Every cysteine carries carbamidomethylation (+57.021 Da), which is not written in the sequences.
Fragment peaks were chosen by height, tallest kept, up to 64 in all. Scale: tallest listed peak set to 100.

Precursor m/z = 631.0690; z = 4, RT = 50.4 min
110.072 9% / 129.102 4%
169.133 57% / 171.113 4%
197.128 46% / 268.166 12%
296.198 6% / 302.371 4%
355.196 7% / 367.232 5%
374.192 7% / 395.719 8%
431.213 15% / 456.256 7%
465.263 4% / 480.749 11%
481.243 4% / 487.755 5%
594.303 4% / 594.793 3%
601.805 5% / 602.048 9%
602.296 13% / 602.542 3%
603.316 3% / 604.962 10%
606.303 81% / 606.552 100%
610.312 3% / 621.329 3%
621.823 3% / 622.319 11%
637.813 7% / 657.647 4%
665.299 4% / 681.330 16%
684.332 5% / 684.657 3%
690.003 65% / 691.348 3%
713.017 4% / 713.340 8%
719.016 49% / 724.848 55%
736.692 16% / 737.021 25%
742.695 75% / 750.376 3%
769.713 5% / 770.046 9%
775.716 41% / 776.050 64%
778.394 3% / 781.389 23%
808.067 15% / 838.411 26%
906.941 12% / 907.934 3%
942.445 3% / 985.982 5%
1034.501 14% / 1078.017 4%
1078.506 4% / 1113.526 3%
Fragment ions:
| m/z | ion |
|---|---|
| 395.719 | y6 2+ |
| 594.303 | y11 2+ |
| 637.813 | y12 2+ |
| 681.330 | y13 2+ |
| 781.389 | y15 2+ |
| 838.411 | y16 2+ |
| 906.941 | y17 2+ |
| 604.962 | y17 3+ |
| 985.982 | y19 2+ |
| 657.647 | y19 3+ |
| 1034.501 | y20 2+ |
| 690.003 | y20 3+ |
| 1078.017 | y21 2+ |
| 719.016 | y21 3+ |
| 1113.526 | y22 2+ |
| 742.695 | y22 3+ |
| 775.716 | y23 3+ |
| 808.067 | y24 3+ |
| 606.303 | y24 4+ |
| 197.128 | b2 |
| 296.198 | b3 |
| 367.232 | b4 |
| 480.749 | b10 2+ |
| 169.133 | a2 |
| 171.113 | int VA |
| 268.166 | int PVA |
| 355.196 | int PVAS |
| 110.072 | immonium H |
| 606.552 | y24 4+ isotope |
| 776.050 | y23 3+ isotope |
Candidate sequences:
- VPVASPSAHNISSSGGAPDRTNFPR	99%
Modified residues: none | Formula: C107H169N35O36 | Calculated monoisotopic mass: 2520.2469 Da | Precursor mass error: -0.0 ppm | Matched intensity: 75% | Protein: Serine/threonine-protein kinase MARK2 (MARK2, Q7KZI7) | Residues: 565-589 | Protein's organism: Homo sapiens

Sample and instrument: Taxon: Homo sapiens. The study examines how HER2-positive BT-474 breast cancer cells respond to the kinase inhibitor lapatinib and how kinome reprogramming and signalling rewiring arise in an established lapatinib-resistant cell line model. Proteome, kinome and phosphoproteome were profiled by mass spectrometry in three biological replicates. Recorded for this sample: material: cultured breast cancer cells. Protein cleavage by trypsin. Fragmentation | HCD.